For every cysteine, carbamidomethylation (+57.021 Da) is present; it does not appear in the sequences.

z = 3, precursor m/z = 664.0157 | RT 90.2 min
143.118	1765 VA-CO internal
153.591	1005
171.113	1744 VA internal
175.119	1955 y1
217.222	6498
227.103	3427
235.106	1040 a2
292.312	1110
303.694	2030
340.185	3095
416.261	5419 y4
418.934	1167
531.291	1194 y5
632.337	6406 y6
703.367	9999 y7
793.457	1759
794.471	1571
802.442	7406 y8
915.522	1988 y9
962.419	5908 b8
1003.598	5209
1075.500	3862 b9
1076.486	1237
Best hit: DFKNDNLDILVATDVAAR
Assignment confidence: 90%
Competing matches: none in contention
Molecular formula: C86H140N24O30 | Error: +4.3 ppm | Share of listed intensity explained: 63% | Source protein: DEAD-box ATP-dependent RNA helicase CshA (cshA, A0AAX1K0W5) | Protein's organism: Streptococcus mutans | Neutral mass: 1989.025 Da | Order not fixed by the main ion series: D1-D8, V15-A17

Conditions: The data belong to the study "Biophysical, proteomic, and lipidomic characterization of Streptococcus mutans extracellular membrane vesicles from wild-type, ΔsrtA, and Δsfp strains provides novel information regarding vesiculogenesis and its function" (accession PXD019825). organism=Streptococcus mutans serotype C. Conditions of this sample: material: cytoplasmic membrane; medium: Terleckyj defined medium; genotype: sfp deletion. Proteolytic enzyme: trypsin. Mass spectrometer: Q Exactive HF.